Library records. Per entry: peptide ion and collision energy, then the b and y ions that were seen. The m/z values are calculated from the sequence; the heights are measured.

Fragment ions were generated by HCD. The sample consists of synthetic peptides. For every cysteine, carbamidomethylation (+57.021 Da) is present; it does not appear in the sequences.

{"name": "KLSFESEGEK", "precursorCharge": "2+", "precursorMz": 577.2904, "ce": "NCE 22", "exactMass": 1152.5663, "mz": [147.113,242.186,329.218,333.177,476.287,549.251,605.329,678.294,821.404,825.362,912.395,1007.468,1025.479], "abundance": [135,281,52,177,21,125,83,62,135,114,999,187,791], "annotation": ["y1","b2","b3","y3","b4","y5","b5","y6","b7","y7","y8","b9","y9"]}

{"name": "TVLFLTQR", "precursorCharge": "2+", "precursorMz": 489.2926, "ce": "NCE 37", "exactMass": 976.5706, "mz": [175.119,201.123,303.178,314.207,404.225,517.309,664.378,777.462,876.530], "abundance": [230,569,50,70,200,450,669,999,20], "annotation": ["y1","b2","y2","b3","y3","y4","y5","y6","y7"]}

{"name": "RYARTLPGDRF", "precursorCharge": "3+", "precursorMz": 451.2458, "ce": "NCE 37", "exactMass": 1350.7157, "mz": [166.086,274.159,296.148,320.172,322.187,324.682,381.224,391.209,458.262,494.236,515.775,516.783,591.289,598.315,704.373,805.420], "abundance": [450,260,200,110,420,90,210,170,140,240,749,140,999,190,100,130], "annotation": ["y1","b4^2+","y5^2+","b2","y2","b5^2+","b6^2+","b3","b8^2+","y4","b9^2+","y9^2+","y5","y10^2+","y6","y7"]}

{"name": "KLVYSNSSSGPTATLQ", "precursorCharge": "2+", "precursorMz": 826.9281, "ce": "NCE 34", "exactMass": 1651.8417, "mz": [147.076,242.186,260.160,341.255,361.208,432.245,504.318,560.785,591.350,611.309,630.346,687.367,697.352,705.393,774.399,792.425,861.431,879.457,948.463,966.489,1023.511,1221.611,1292.648,1393.696], "abundance": [999,60,440,220,40,20,150,10,50,50,30,30,30,50,20,60,40,70,40,90,200,40,40,20], "annotation": ["y1","b2","y2","b3","y3","y4","b4","b11^2+","b5","b12^2+","y6","y7","b14^2+","b6","y8","b7","y9","b8","y10","b9","b10","b12","b13","b14"]}

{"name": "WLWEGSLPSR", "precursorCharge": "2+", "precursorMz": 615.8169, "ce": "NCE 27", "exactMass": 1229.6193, "mz": [175.119,300.171,359.204,466.235,472.288,486.250,522.777,559.320,615.293,616.341,745.384,931.463,1044.547], "abundance": [10,360,150,130,50,70,10,70,100,509,410,999,110], "annotation": ["y1","b2","y3","y8^2+","y4","b3","y9^2+","y5","b4","y6","y7","y8","y9"]}

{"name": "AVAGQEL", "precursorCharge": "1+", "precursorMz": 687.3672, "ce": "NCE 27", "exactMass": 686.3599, "mz": [132.102,171.113,242.150,261.145,299.171,389.203,427.230,446.225,517.262,556.273], "abundance": [80,230,200,320,190,210,749,320,999,949], "annotation": ["y1","b2","b3","y2","b4","y3","b5","y4","y5","b6"]}

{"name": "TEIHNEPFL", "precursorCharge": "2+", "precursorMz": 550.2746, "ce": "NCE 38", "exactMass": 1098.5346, "mz": [132.102,231.098,279.170,298.145,344.182,362.667,376.223,411.193,435.229,481.241,595.283,724.326,756.367,821.379,968.447], "abundance": [649,460,260,60,30,110,140,120,20,509,500,999,20,120,50], "annotation": ["y1","b2","y2","b5^2+","b3","b6^2+","y3","b7^2+","y7^2+","b4","b5","b6","y6","b7","b8"]}

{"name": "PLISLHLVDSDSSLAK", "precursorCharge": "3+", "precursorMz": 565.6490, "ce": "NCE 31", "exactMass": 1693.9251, "mz": [147.113,211.144,218.150,324.228,331.205,387.747,411.260,418.266,437.281,494.795,505.298,524.344,538.311,586.301,595.824,620.325,639.340,642.843,661.403,682.856,686.359,707.357,742.901,774.487,799.443,822.384,873.556,921.452,988.583,1034.536,1171.595,1190.642,1284.679,1364.706,1371.711], "abundance": [220,619,260,90,939,330,90,60,50,70,220,120,10,490,100,100,40,120,320,20,390,280,999,40,629,729,30,829,20,470,130,20,10,20,30], "annotation": ["y1","b2","y2","b3","b6^2+","b7^2+","b4","y4","b8^2+","b9^2+","y5","b5","b10^2+","y11^2+","b11^2+","y6","b12^2+","y12^2+","b6","b13^2+","y13^2+","y7","y14^2+","b7","y15^2+","y8","b8","y9","b9","y10","y11","b11","y12","b13","y13"]}